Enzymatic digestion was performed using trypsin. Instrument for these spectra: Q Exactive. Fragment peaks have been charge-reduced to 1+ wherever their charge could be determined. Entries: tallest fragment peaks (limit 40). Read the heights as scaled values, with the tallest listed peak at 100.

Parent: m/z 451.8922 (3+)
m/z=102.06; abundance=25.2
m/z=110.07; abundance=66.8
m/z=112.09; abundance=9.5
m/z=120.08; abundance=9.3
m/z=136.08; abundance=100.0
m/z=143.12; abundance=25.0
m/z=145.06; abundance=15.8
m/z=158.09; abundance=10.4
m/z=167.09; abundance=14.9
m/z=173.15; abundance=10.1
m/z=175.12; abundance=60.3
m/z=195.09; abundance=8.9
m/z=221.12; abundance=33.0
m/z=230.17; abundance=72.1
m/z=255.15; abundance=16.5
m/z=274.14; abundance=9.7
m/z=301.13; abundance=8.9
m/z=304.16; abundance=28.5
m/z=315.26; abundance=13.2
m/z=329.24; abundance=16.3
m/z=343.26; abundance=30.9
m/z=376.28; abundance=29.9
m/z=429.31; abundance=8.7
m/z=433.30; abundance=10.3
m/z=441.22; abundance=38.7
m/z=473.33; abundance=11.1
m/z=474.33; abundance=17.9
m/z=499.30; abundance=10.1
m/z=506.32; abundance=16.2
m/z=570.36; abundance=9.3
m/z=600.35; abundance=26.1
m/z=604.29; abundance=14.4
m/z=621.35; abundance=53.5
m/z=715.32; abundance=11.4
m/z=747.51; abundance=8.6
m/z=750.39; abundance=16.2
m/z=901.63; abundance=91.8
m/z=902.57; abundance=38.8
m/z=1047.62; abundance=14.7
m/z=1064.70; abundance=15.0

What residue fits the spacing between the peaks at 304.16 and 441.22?
The residue matching the gap of 137.06 is histidine (H), residue mass 137.06.

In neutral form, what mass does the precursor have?
1352.655 Da; that is (m/z − 1.00728) times 3.

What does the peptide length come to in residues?
Peptide length = 8 residues.

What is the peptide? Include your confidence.
[+229.1629]-LYDEYHER, probability 99%

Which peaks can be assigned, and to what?
mz,ion
175.12,y1+
304.16,y2+
441.22,y3+
221.12,y3++
604.29,y4+
343.26,b1+
506.32,b2+
621.35,b3+
750.39,b4+
158.09,y1-NH3+
715.32,y5-H2O+
315.26,a1+
301.13,internal-YH
102.06,immonium E
110.07,immonium H
112.09,immonium R-NH3
136.08,immonium Y
230.17,cleaved tag

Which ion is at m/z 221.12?
m/z 221.12 is identified as y3++, representing the last 3 residues (HER), charge 2+.

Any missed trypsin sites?
No, none.

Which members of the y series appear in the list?
y1, y2, y3 and y4.

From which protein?
Glutathione peroxidase (H16_A3102, Q0K744), residues 48 to 55.